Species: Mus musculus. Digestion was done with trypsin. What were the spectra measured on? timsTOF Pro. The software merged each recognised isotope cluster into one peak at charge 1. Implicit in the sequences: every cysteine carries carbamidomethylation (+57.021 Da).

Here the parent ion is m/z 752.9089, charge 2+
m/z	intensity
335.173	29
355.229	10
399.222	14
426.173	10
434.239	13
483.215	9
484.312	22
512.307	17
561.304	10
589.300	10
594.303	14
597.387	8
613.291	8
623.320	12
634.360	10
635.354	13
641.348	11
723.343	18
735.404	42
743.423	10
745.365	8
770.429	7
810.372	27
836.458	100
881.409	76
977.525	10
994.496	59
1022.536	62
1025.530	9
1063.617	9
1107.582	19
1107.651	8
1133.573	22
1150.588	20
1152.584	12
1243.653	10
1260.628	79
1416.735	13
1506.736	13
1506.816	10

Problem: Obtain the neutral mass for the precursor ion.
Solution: 1503.803 Da, from (m/z − 1.00728) × 2.

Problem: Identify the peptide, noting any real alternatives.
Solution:
1) ILQQWTTSLVGMK [almost certain, 99%]

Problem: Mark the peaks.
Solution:
335.173 → y3
355.229 → b3
434.239 → y4
634.360 → y6
735.404 → y7
770.429 → b6
836.458 → y8
1022.536 → y9
1133.573 → y10-NH3
1150.588 → y10
1260.628 → y11-H2O

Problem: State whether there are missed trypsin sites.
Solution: None present.